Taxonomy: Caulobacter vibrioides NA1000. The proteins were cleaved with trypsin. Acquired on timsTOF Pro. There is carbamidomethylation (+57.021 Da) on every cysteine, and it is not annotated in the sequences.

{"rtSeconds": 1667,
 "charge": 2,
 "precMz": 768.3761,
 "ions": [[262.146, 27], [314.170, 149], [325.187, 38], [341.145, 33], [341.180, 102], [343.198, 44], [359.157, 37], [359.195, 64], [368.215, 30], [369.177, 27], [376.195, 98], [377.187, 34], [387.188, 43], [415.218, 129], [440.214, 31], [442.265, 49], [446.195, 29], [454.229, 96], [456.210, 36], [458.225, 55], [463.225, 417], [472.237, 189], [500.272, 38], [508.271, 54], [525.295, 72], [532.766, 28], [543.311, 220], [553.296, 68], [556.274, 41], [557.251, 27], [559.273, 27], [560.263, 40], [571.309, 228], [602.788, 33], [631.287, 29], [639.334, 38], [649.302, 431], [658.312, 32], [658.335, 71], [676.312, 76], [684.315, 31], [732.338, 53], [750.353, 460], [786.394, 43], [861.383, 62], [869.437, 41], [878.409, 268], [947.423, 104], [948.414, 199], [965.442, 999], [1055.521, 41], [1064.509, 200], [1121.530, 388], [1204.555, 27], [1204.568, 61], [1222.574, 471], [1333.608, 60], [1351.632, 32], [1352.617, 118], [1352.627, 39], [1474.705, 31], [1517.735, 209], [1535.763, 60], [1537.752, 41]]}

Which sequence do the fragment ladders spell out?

Since the precursor at m/z 768.3761 has charge 2+, its neutral mass is 1534.738 Da.

y series from the C-terminal end, starting value H2O + H+ (19.018):
y2 262.146: +243.128 = a gap that could be D + K, or R + S
y3 376.195: +114.049 = N
y4 463.225: +87.030 = S
y5 649.302: +186.077 = W
y6 750.353: +101.051 = T
y7 878.409: +128.056 = Q
y8 965.442: +87.033 = S
y9 1064.509: +99.067 = V
y10 1121.530: +57.021 = G
y11 1222.574: +101.044 = T
y12 1351.632: +129.058 = E
From the last y ion to the whole peptide (MH+): 184.11 = a gap that could be A + L/I

b ions, from the N-terminus, starting at a proton (1.007):
b ion 314.170: +313.163 = a gap, left open
b ion 415.218: +101.048 = T
b ion 472.237: +57.019 = G
b ion 571.309: +99.072 = V
b ion 658.335: +87.026 = S
b ion 786.394: +128.059 = Q

Together the steps give <184.11>ETGVSQTWSN<243.128>, with each open stretch written as its mass.

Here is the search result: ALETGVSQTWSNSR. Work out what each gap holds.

184.11 = AL (calculated 184.121)
243.128 = SR (calculated 243.133)
Calculated mass 1534.738 Da; observed 1534.738 Da.

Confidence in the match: 99%
Matched peaks: y2 (262.15), y3 (376.20), y4 (463.23), y5 (649.30), y6 (750.35), y7 (878.41), y8 (965.44), y9 (1064.51), y9++ (532.77), y10 (1121.53), y11 (1222.57), y12 (1351.63), y12++ (676.31), b3 (314.17), b4 (415.22), b5 (472.24), b6 (571.31), b7 (658.34), b8 (786.39), y4-NH3 (446.20), y5-H2O (631.29), y6-H2O (732.34), y7-NH3 (861.38), y8-H2O (947.42), y8-NH3 (948.41), y11-H2O (1204.57), y11-H2O++ (602.79), y12-H2O (1333.61), b5-H2O (454.23), b6-H2O (553.30), b9-H2O (869.44), b10-H2O (1055.52), a6 (543.31), int(ETGV) (387.19), y12 isotope (1352.63)